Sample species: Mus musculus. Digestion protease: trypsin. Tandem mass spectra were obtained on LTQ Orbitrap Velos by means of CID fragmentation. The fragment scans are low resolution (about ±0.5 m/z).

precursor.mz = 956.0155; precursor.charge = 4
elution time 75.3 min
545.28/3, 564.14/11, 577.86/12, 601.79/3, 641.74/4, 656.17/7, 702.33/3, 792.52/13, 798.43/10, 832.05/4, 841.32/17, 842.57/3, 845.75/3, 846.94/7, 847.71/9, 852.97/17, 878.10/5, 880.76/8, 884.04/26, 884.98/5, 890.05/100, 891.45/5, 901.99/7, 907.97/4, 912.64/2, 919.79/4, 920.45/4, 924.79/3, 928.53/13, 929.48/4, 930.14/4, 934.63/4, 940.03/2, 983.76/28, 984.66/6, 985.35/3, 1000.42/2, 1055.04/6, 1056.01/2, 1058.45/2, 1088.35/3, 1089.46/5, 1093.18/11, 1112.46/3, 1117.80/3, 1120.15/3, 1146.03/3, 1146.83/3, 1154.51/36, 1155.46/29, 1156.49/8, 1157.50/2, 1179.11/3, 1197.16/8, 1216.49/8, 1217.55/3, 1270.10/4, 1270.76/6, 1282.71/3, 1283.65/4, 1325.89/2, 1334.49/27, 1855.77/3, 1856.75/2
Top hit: [TMT6plex]-SIGIQK[TMT6plex]PVGHVDIYPNGGTFQPGC[Nethylmaleimide]NIGEAIR
Probability: 0.99
Precursor error: +5.0 ppm; Explained intensity: 62%; Source protein: Lipoprotein lipase (Lpl, P11152); Protein positions: 220-250; Organism: Mus musculus; Residues whose order the peaks leave open: S1-P7, G9-D12, I13-Y14, P15-G17, G18-T19, P22-G23, C24-I26, G27-I30
What each peak is: 545.28 (y_5), 577.86 (y_10^2), 798.43 (b_19^3), 845.75 (b_12^2), 847.71 (y_23^3), 880.76 (y_24^3), 884.04 (b_21-18^3), 890.05 (b_21^3), 928.53 (y_17^2), 983.76 (b_14^2), 1000.42 (y_8), 1093.18 (b_26^3), 1117.80 (b_17^2), 1154.51 (y_10), 1155.46 (y_10 M+1), 1197.16 (b_19^2), 1216.49 (b_30^3), 1282.71 (y_11), 1334.49 (b_21^2), 1855.77 (y_17), 1856.75 (y_17 M+1)